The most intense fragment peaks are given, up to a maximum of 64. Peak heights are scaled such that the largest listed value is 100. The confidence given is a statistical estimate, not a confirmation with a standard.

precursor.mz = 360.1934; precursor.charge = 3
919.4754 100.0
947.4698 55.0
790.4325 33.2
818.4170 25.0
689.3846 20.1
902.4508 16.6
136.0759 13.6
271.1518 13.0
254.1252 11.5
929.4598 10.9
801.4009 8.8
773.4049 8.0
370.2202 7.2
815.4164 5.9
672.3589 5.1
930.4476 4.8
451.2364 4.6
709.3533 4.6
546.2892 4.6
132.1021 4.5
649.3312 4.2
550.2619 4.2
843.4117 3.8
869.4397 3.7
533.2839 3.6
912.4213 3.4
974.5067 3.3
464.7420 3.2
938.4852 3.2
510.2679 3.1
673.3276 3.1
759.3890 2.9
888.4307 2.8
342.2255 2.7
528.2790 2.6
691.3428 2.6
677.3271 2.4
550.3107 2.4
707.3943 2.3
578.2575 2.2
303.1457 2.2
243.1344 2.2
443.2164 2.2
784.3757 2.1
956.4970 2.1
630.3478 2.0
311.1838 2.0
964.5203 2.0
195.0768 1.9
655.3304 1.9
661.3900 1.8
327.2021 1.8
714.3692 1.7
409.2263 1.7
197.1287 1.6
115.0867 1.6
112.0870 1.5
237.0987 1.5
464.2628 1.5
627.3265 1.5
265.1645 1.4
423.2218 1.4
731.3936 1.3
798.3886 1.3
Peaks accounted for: y1 +L = 132.1021 | y4 +REE = 546.2892 | y5 +Y = 709.3533 | y7 +RV = 964.5203 | b2 +NR = 271.1518 | b3 +V = 370.2202 | b4 +Y = 533.2839 | b5 +R = 689.3846 | b7 +EE = 947.4698 | y2-18 = 243.1344 | y4-18 = 528.2790 | y5-18 = 691.3428 | b2-17 = 254.1252 | b5-17 = 672.3589 | b6-17 = 801.4009 | b7-18 = 929.4598 | b7-17 = 930.4476 | a3 = 342.2255 | a5 = 661.3900 | a7 = 919.4754 | YREE internal = 578.2575 | immonium R-17 = 112.0870 | immonium Y = 136.0759
Top hit: NRVYREEL
Chance of being right: 99%
Mods: none | Elemental formula: C46H75N15O15 | Calculated monoisotopic mass: 1077.5567 Da | Explained intensity: 62% | Backbone bonds with an ion: 6 of 7 | Measured neutral mass: 1077.558 Da | Residues the ladder does not order: none

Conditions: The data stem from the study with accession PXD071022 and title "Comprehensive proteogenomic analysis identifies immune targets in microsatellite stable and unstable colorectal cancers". Sample: Homo sapiens. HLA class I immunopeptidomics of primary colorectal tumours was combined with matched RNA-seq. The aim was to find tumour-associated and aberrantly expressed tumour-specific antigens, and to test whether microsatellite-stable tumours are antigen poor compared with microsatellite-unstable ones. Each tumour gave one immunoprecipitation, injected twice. Conditions of this sample: material: primary tumor tissue (colon); clinical group: colorectal adenocarcinoma; extract: HLA class I peptides (W6/32 immunoprecipitation). The analysis was done without digesting the sample with a protease. Measurements were performed with Orbitrap Ascend as the instrument.